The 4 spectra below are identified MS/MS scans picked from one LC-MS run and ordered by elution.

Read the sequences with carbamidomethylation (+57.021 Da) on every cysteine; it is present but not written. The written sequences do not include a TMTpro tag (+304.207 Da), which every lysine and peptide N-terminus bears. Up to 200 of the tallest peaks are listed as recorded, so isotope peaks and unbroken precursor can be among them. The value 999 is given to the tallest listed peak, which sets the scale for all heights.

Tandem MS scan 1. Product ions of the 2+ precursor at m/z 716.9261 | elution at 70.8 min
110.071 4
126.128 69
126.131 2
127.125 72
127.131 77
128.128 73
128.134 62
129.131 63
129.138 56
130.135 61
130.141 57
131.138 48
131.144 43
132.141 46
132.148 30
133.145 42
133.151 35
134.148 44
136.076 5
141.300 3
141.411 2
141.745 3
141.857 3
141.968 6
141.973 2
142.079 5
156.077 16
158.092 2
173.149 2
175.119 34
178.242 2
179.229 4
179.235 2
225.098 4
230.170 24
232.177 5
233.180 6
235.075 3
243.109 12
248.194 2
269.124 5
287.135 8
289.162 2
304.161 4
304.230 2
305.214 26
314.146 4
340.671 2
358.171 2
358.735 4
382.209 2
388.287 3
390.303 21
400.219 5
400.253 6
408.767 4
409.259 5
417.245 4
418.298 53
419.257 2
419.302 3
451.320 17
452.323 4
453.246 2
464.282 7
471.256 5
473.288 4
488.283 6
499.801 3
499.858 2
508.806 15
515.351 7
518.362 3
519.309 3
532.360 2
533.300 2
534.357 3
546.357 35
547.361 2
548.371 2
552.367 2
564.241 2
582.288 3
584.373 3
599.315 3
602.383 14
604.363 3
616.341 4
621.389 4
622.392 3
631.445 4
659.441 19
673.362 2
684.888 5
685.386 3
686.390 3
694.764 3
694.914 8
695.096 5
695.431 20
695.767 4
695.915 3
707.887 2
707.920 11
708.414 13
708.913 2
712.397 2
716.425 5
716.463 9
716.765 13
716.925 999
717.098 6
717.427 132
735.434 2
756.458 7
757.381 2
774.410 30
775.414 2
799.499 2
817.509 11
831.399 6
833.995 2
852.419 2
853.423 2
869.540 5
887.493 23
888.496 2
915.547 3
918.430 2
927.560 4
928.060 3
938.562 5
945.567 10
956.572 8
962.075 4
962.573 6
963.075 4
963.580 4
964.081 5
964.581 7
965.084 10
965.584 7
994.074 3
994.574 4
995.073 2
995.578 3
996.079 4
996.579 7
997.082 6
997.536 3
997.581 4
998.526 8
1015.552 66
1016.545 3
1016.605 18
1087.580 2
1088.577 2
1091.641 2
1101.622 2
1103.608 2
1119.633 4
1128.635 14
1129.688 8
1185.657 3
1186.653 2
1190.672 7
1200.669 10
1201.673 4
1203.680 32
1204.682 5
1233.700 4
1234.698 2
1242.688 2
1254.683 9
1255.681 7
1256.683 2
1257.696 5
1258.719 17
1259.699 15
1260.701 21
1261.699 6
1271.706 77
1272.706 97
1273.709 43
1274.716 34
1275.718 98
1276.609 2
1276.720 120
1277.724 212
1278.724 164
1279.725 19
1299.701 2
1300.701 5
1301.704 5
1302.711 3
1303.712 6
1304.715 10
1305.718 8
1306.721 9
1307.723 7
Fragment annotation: 126.13 reporter | 126.13 reporter | 127.13 reporter | 127.13 reporter | 128.13 reporter | 128.13 reporter | 129.13 reporter | 129.14 reporter | 130.14 reporter | 130.14 reporter | 131.14 reporter | 131.14 reporter | 132.14 reporter | 132.15 reporter | 133.15 reporter | 133.15 reporter | 134.15 reporter | 158.09 y(1)-17 | 175.12 y(1) | 287.14 y(2)-17 | 304.16 y(2) | 305.21 intact tag | 358.17 int GTQA | 390.30 a(1) | 400.22 y(3)-17 | 417.25 y(3) | 418.30 b(1) | 419.30 b(1) isotope | 471.26 y(4)-17 | 488.28 y(4) | 518.36 a(2) | 546.36 b(2) | 547.36 b(2) isotope | 599.32 y(5)-17 | 616.34 y(5) | 631.45 a(3) | 659.44 b(3) | 707.92 p-18^2+ | 708.41 p-17^2+ | 708.91 p-17^2+ isotope | 716.93 p^2+ | 717.43 p^2+ isotope | 757.38 y(7)-17 | 774.41 y(7) | 775.41 y(7) isotope | 799.50 b(5)-18 | 817.51 b(5) | 887.49 y(8) | 888.50 y(8) isotope | 927.56 b(6)-18 | 945.57 b(6) | 997.54 y(9)-18 | 998.53 y(9)-17 | 1015.55 y(9) | 1016.61 b(7) | 1129.69 b(8)
Match: IQIGTQAIER (confidence 99%)
Formula: C56[13C]7H110N16[15N]2O19 | Calculated monoisotopic mass: 1431.8370 Da | Backbone bonds with an ion: 8 of 9 | Order not shown by the fragments: G4-T5

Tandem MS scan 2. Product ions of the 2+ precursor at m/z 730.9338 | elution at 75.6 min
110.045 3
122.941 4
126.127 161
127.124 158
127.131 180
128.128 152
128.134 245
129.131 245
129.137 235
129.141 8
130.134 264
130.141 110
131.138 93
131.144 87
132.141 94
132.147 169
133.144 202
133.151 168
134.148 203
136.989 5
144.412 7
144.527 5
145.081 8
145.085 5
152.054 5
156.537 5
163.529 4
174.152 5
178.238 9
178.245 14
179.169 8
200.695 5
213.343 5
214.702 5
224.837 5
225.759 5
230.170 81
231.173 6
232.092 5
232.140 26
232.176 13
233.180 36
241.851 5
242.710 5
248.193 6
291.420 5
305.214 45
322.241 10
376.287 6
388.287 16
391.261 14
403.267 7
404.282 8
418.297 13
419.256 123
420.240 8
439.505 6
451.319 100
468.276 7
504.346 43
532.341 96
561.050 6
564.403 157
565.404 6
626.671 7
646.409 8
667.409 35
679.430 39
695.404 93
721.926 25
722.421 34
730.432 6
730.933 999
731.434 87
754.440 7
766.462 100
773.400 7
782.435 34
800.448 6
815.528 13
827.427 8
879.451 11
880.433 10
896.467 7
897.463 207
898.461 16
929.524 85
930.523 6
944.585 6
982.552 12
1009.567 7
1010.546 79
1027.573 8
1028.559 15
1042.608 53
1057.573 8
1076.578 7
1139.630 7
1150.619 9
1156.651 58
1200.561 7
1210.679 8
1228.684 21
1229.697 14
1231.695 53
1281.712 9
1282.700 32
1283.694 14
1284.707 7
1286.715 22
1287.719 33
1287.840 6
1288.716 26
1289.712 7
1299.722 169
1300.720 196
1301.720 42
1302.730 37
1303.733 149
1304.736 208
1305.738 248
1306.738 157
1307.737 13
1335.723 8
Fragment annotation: 126.13 reporter | 127.12 reporter | 127.13 reporter | 128.13 reporter | 128.13 reporter | 129.13 reporter | 129.14 reporter | 129.14 reporter | 130.13 reporter | 130.14 reporter | 131.14 reporter | 131.14 reporter | 132.14 reporter | 132.15 reporter | 133.14 reporter | 133.15 reporter | 134.15 reporter | 305.21 intact tag | 391.26 a(1) | 419.26 b(1) | 451.32 y(1) | 504.35 a(2) | 532.34 b(2) | 564.40 y(2) | 565.40 y(2) isotope | 667.41 a(3) | 679.43 y(3) | 695.40 b(3) | 721.93 p-18^2+ | 722.42 p-17^2+ | 730.93 p^2+ | 731.43 p^2+ isotope | 754.44 a(4) | 766.46 y(4) | 782.44 b(4) | 879.45 b(5)-18 | 880.43 b(5)-17 | 897.46 b(5) | 898.46 b(5) isotope | 929.52 y(5) | 930.52 y(5) isotope | 982.55 a(6) | 1010.55 b(6) | 1042.61 y(6)
Match: NLYSDLK (confidence 99%)
Formula: C54[13C]14H111N11[15N]4O19 | Calculated monoisotopic mass: 1459.8532 Da | Backbone bonds with an ion: 6 of 6 | Order not shown by the fragments: none

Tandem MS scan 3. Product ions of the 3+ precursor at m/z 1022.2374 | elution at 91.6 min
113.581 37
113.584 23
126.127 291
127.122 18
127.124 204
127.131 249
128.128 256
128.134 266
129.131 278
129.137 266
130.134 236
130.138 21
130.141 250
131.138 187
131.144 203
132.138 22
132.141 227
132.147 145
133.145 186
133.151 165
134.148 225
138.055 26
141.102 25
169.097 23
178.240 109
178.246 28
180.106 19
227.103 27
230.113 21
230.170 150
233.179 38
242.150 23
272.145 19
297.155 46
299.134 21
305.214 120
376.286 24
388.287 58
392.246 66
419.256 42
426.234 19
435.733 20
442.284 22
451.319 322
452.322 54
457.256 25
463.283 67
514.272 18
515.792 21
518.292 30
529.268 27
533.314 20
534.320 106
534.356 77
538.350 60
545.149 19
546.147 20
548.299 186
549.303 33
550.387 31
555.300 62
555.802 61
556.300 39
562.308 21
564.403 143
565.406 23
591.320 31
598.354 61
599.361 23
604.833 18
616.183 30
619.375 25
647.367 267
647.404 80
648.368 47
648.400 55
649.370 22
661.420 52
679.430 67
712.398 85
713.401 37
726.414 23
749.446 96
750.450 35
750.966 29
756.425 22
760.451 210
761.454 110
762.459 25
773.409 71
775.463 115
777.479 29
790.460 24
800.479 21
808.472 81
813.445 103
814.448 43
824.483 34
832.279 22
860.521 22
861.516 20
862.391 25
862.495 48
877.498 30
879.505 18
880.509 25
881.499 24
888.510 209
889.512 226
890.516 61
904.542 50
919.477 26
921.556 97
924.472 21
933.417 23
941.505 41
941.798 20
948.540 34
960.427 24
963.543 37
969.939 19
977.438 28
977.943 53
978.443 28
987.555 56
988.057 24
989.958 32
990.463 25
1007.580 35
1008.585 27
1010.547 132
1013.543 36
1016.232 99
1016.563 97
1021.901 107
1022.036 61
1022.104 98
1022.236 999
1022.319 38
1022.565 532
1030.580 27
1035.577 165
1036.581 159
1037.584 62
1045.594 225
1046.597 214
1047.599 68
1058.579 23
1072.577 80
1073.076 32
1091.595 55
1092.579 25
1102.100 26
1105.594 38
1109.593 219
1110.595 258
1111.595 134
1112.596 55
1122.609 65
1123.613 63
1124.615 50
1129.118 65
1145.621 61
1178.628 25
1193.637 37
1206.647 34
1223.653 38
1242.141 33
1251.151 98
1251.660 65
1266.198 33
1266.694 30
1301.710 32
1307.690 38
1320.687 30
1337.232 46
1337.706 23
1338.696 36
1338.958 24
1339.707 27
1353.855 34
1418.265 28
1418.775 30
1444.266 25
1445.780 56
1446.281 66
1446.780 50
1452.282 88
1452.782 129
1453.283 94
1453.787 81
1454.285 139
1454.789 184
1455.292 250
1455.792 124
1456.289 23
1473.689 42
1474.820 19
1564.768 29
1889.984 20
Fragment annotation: 126.13 reporter | 127.12 reporter | 127.12 reporter | 127.13 reporter | 128.13 reporter | 128.13 reporter | 129.13 reporter | 129.14 reporter | 130.13 reporter | 130.14 reporter | 130.14 reporter | 131.14 reporter | 131.14 reporter | 132.14 reporter | 132.14 reporter | 132.15 reporter | 133.15 reporter | 133.15 reporter | 134.15 reporter | 305.21 intact tag | 392.25 b(1) | 451.32 y(1) | 452.32 y(1) isotope | 463.28 b(2) | 534.32 b(3) | 564.40 y(2) | 565.41 y(2) isotope | 647.40 b(4) | 661.42 y(3)-18 | 679.43 y(3) | 750.97 y(7)^2+ | 775.46 b(5) | 790.46 y(4)-18 | 808.47 y(4) | 862.50 b(6) | 921.56 y(5) | 963.54 b(7) | 987.56 y(11)^2+ | 988.06 y(11)^2+ isotope | 1016.23 p-18^3+ | 1016.56 p-18^3+ isotope | 1022.24 p^3+ | 1022.57 p^3+ isotope | 1072.58 b(14)^2+ | 1073.08 b(14)^2+ isotope | 1091.60 b(8) | 1102.10 y(13)^2+ | 1129.12 b(15)^2+ | 1145.62 y(14)^2+ | 1178.63 b(9) | 1193.64 b(16)^2+ | 1242.14 b(17)-18^2+ | 1251.15 b(17)^2+ | 1251.66 b(17)^2+ isotope | 1266.20 y(16)^2+ | 1266.69 y(16)^2+ isotope | 1301.71 y(17)^2+ | 1307.69 b(18)^2+ | 1337.23 y(18)^2+ | 1353.86 y(6) | 1564.77 b(12)
Match: SAALQSTQSQEEFKLEDLK (confidence 99%)
Formula: C116[13C]21H225N27[15N]6O44 | Calculated monoisotopic mass: 3063.6910 Da | Backbone bonds with an ion: 16 of 18 | Order not shown by the fragments: Q10-E12

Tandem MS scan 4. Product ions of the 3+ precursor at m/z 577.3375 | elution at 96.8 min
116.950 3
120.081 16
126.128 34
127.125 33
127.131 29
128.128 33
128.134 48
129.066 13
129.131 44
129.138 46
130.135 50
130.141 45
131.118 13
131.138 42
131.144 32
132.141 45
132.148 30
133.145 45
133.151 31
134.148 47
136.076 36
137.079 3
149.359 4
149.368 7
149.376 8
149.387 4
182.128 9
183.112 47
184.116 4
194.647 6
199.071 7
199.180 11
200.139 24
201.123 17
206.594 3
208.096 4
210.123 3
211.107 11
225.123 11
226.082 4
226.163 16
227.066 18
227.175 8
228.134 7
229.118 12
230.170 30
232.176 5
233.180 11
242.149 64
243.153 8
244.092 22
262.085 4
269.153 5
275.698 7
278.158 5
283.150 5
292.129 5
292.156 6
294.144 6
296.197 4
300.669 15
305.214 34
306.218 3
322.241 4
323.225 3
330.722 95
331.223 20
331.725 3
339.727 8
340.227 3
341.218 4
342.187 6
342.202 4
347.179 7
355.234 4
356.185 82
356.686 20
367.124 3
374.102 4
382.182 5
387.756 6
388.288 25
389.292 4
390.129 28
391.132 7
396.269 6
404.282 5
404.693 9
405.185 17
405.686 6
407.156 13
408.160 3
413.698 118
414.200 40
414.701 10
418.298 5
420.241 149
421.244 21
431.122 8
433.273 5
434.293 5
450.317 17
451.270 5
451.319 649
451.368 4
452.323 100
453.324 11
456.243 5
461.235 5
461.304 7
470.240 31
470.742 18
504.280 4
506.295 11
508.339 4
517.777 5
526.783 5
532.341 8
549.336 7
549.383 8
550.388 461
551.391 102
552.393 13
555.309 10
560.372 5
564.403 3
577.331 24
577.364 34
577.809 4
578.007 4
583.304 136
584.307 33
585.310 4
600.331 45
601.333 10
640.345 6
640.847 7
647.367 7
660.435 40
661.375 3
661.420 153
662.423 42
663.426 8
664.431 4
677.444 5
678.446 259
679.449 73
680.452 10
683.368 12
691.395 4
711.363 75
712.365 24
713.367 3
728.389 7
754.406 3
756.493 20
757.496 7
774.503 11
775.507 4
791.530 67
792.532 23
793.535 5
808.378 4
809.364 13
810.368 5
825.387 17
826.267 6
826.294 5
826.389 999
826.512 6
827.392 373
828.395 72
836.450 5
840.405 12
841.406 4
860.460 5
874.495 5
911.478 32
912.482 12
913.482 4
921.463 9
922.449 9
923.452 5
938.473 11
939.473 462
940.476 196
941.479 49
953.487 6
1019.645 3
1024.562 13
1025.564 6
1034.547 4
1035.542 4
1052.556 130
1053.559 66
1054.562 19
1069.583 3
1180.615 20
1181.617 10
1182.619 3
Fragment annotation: 126.13 reporter | 127.13 reporter | 127.13 reporter | 128.13 reporter | 128.13 reporter | 129.13 reporter | 129.14 reporter | 130.14 reporter | 130.14 reporter | 131.14 reporter | 131.14 reporter | 132.14 reporter | 132.15 reporter | 133.15 reporter | 133.15 reporter | 134.15 reporter | 136.08 Y immonium | 137.08 Y immonium isotope | 199.18 int LL-28 | 200.14 int QV-28 | 201.12 int DL-28 | 226.16 y(1)^2+ | 227.18 int LL | 228.13 int QV | 229.12 int DL | 242.15 int LQ | 243.15 int LQ isotope | 244.09 int QD | 275.70 y(2)^2+ | 292.13 int YQ | 305.21 intact tag | 306.22 intact tag isotope | 339.73 y(3)^2+ | 340.23 y(3)^2+ isotope | 341.22 int LQV | 342.20 int DLL | 355.23 int LLQ | 387.76 y(4)-17^2+ | 396.27 y(4)^2+ | 407.16 int YQD | 408.16 int YQD isotope | 420.24 b(1) | 421.24 b(1) isotope | 434.29 y(1)-17 | 451.32 y(1) | 452.32 y(1) isotope | 453.32 y(1) 2nd isotope | 550.39 y(2) | 551.39 y(2) isotope | 552.39 y(2) 2nd isotope | 555.31 a(2) | 583.30 b(2) | 584.31 b(2) isotope | 585.31 b(2) 2nd isotope | 647.37 y(8)-17^2+ | 660.44 y(3)-18 | 661.42 y(3)-17 | 662.42 y(3)-17 isotope | 663.43 y(3)-17 2nd isotope | 664.43 y(3)-17 3rd isotope | 678.45 y(3) | 679.45 y(3) isotope | 680.45 y(3) 2nd isotope | 683.37 a(3) | 711.36 b(3) | 712.37 b(3) isotope | 713.37 b(3) 2nd isotope | 774.50 y(4)-17 | 775.51 y(4)-17 isotope | 791.53 y(4) | 792.53 y(4) isotope | 793.54 y(4) 2nd isotope | 808.38 b(4)-18 | 809.36 b(4)-17 | 810.37 b(4)-17 isotope | 826.39 b(4) | 827.39 b(4) isotope | 828.40 b(4) 2nd isotope | 911.48 a(5) | 912.48 a(5) isotope | 913.48 a(5) 2nd isotope | 921.46 b(5)-18 | 922.45 b(5)-17 | 923.45 b(5)-17 isotope | 939.47 b(5) | 940.48 b(5) isotope | 941.48 b(5) 2nd isotope | 1019.65 y(6) | 1024.56 a(6) | 1025.56 a(6) isotope | 1034.55 b(6)-18 | 1035.54 b(6)-18 isotope | 1052.56 b(6) | 1053.56 b(6) isotope | 1054.56 b(6) 2nd isotope | 1180.62 b(7) | 1181.62 b(7) isotope | 1182.62 b(7) 2nd isotope
Match: DYQDLLQVK (confidence 99%)
Formula: C66[13C]14H130N14[15N]4O23 | Calculated monoisotopic mass: 1728.9907 Da | Backbone bonds with an ion: 8 of 8 | Order not shown by the fragments: none

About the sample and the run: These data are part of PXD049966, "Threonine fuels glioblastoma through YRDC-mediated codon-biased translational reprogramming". This one is from Homo sapiens. Sample details: strain: GSC456; material: glioblastoma stem cells; health: glioblastoma; fraction: 04. The proteins underwent trypsin digestion. The fragmentation method was HCD, and the measurements were made on Orbitrap Fusion Lumos.